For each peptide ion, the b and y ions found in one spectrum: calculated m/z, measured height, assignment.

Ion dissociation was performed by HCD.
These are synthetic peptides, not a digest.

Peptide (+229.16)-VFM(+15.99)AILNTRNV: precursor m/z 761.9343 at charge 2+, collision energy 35
* 232.129 -> 80 y2
* 329.239 -> 999 b1
* 388.230 -> 100 y3
* 476.307 -> 300 b2
* 489.278 -> 90 y4
* 603.321 -> 100 y5
* 646.373 -> 130 b9(2+)
* 694.380 -> 180 b4
* 703.395 -> 110 b10(2+)
* 716.405 -> 200 y6
* 807.464 -> 190 b5
* 829.489 -> 100 y7
* 900.526 -> 280 y8
* 920.548 -> 70 b6
* 1047.562 -> 60 y9
* 1194.630 -> 90 y10

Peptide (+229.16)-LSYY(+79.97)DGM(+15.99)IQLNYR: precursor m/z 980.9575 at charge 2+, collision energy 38
* 175.119 -> 500 y1
* 338.182 -> 230 y2
* 343.254 -> 999 b1
* 430.286 -> 609 b2
* 452.225 -> 210 y3
* 565.309 -> 170 y4
* 593.350 -> 180 b3
* 693.368 -> 200 y5
* 806.452 -> 130 y6
* 836.379 -> 70 b4
* 951.406 -> 420 b5
* 1008.428 -> 240 b6

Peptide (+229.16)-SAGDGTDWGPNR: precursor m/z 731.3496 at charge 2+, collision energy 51
* 175.119 -> 999 y1
* 289.162 -> 30 y2
* 317.202 -> 569 b1
* 386.215 -> 130 y3
* 388.239 -> 230 b2
* 423.199 -> 20 y7(2+)
* 443.236 -> 230 y4
* 445.261 -> 160 b3
* 560.288 -> 559 b4
* 617.309 -> 180 b5
* 629.315 -> 649 y5
* 718.357 -> 60 b6
* 744.342 -> 30 y6
* 833.384 -> 310 b7
* 902.411 -> 60 y8

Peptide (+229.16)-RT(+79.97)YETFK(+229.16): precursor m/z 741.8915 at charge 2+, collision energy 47
* 376.276 -> 999 y1
* 386.271 -> 819 b1
* 523.344 -> 500 y2
* 624.392 -> 460 y3
* 753.434 -> 200 y4
* 916.498 -> 210 y5